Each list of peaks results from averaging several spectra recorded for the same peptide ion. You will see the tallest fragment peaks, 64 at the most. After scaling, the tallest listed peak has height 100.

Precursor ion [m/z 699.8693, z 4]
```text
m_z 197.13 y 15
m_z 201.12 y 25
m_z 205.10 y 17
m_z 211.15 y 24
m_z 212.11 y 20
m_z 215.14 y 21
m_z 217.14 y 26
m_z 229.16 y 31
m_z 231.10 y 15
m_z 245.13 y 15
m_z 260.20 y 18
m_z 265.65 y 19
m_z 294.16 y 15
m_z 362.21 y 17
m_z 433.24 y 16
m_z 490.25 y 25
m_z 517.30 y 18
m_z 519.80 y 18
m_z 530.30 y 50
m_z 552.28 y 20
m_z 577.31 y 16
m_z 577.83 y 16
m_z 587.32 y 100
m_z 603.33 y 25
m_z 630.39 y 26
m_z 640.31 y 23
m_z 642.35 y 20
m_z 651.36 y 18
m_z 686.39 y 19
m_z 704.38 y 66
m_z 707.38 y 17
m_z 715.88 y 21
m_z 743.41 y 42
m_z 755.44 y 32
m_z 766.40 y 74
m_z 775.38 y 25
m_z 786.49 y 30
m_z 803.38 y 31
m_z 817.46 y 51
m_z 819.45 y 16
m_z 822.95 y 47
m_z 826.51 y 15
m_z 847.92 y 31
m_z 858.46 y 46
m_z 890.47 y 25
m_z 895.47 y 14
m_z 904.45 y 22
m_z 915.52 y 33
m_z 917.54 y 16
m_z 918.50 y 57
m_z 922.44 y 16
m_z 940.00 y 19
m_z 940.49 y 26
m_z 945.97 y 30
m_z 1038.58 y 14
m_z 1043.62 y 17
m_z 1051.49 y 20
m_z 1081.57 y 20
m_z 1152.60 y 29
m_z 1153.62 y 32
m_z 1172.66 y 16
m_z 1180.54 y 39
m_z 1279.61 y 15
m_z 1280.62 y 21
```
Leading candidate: LDLGKEVYYALTEEEKEGVLEQLK
P(correct): 85%
Could also be: IDLGKEVYYALTEEEKEGVLEQLK (10%)
Formula: C126H202N28O43
Calculated monoisotopic mass: 2795.4481 Da
Explained intensity: 35%
Residues whose order the peaks leave open: L1-V7, G18-V19, E21-Q22, L23-K24
Peak labels for the first candidate: 201.12 is a2 | 260.20 is y2 | 517.30 is y4 | 577.83 is y10-H2O++ | 630.39 is y5 | 642.35 is y11-H2O++ | 651.36 is y11++ | 715.88 is y12++ | 755.44 is b7 | 766.40 is y13++ | 786.49 is y7 | 822.95 is y14++ | 858.46 is y15++ | 915.52 is y8 | 918.50 is b8 | 940.00 is y16++ | 940.49 is y16++ 13C | 1043.62 is y9 | 1081.57 is b9 | 1152.60 is b10 | 1172.66 is y10

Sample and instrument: Sampled organism(s): Escherichia coli. Fragmentation mode: HCD.